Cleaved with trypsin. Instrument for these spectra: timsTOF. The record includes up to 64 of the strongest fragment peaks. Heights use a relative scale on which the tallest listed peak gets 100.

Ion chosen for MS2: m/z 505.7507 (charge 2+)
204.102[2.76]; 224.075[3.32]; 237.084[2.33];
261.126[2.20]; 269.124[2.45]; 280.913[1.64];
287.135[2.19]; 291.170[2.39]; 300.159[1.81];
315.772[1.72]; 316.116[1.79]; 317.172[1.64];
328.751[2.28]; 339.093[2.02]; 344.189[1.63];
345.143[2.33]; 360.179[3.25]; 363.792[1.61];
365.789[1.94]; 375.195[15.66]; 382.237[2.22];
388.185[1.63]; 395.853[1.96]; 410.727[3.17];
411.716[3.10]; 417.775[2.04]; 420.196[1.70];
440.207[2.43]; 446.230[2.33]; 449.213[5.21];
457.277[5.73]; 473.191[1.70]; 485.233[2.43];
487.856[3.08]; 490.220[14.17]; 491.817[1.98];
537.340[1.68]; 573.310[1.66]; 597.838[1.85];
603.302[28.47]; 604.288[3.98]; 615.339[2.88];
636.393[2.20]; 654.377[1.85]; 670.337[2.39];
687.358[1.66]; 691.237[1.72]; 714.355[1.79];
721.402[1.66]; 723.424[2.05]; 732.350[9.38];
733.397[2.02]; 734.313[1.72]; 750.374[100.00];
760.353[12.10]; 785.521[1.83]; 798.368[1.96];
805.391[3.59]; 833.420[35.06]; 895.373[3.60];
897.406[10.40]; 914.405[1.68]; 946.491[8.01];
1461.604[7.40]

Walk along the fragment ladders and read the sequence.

The precursor at m/z 505.7507 with charge 2+ has a neutral mass of 1009.487 Da.

y series, C-terminal end first, starting from the mass of water plus a proton (19.018):
y ion 375.195: +356.177 = an open gap
y ion 490.220: +115.025 = D
y ion 603.302: +113.082 = L/I
y ion 750.374: +147.072 = F
y ion 897.406: +147.032 = M(+15.99)
What remains between the final y ion and the whole peptide (MH+)? 113.09 = L/I

Combined: LM(ox)FLD[356.177]. These steps give only the mass of each gap. Leu and Ile weigh the same, so both are written L.

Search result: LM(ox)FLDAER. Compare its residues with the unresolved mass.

356.177 = AER (calculated 356.181)
The whole peptide comes to 1009.490 Da, against 1009.487 measured.

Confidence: high, 99%
Fragment matches: 261.13 b2, 287.14 y2-NH3, 375.20 y3, 440.21 y7-H2O++, 449.21 y7++, 457.28 b4-CH4SO, 473.19 y4-NH3, 490.22 y4, 603.30 y5, 732.35 y6-H2O, 750.37 y6, 897.41 y7